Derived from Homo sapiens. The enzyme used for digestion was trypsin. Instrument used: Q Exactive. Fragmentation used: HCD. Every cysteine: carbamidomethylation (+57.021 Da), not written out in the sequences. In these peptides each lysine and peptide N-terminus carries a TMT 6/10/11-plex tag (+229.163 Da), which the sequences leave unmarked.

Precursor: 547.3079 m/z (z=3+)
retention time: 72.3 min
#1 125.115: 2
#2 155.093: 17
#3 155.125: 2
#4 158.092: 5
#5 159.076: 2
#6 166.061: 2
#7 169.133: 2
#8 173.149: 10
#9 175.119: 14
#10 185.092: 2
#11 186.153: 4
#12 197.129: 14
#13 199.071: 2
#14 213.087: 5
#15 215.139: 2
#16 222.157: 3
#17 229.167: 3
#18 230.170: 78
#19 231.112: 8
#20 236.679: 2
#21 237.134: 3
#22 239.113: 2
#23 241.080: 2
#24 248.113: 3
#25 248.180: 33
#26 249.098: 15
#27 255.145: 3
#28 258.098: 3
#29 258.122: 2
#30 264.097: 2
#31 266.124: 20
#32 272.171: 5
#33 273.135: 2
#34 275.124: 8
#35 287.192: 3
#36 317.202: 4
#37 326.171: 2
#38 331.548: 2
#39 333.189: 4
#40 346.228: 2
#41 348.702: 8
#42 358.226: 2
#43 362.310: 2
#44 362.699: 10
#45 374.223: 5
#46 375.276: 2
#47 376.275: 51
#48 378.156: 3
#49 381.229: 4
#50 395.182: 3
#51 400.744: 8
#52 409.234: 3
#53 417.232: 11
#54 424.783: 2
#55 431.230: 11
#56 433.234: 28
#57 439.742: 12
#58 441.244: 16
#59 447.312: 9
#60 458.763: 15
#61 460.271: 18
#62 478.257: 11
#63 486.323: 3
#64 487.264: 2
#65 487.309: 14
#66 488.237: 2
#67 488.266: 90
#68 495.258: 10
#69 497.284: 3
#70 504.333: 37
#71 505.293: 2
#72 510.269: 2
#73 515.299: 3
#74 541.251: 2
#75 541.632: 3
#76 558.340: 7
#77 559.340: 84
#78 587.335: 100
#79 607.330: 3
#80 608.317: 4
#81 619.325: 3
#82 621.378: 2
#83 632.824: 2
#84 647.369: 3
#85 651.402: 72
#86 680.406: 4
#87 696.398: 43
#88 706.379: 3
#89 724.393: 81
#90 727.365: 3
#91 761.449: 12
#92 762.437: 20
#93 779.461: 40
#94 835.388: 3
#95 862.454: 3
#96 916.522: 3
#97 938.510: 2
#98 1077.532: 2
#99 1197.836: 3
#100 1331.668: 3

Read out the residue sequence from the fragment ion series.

Given a precursor m/z of 547.3079 and a charge of 3+, the neutral mass equals 1638.902 Da.

y ions, from the C-terminus, starting at water plus a proton (19.018):
y1 376.275: +357.257 = K(+229.16)
y2 504.333: +128.058 = Q
y3 651.402: +147.069 = F
y4 779.461: +128.059 = Q
y5 916.522: +137.061 = H
From the final y ion to the whole peptide (MH+): 723.39 = a gap (residues unknown)

For the b series, read from the N-terminus and start from a proton (1.007):
b1 317.202: +316.195 = S with the terminal +229.16
b2 374.223: +57.021 = G
b3 488.266: +114.043 = N
b4 587.335: +99.069 = V
b5 724.393: +137.058 = H

The peptide comes out as SGNVHHQFQK, calculated mass 1638.900 Da.

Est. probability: 0.99
Annotated peaks: 230.17 [intact tag], 237.13 [internal VH], 266.12 [internal HQ], 275.12 [internal HH], 317.20 [b1], 346.23 [a2], 362.70 [b5 2+], 374.22 [b2], 376.28 [y1], 431.23 [b6 2+], 458.76 [y5 2+], 460.27 [a3], 486.32 [y2-H2O], 487.31 [y2-NH3], 488.24 [internal NVHH], 488.27 [b3], 495.26 [b7 2+], 504.33 [y2], 541.25 [internal HQFQ], 541.63 [parent-NH3 3+], 559.34 [a4], 587.34 [b4], 632.82 [b9 2+], 651.40 [y3], 696.40 [a5], 706.38 [b5-H2O], 724.39 [b5], 761.45 [y4-H2O], 762.44 [y4-NH3], 779.46 [y4], 916.52 [y5]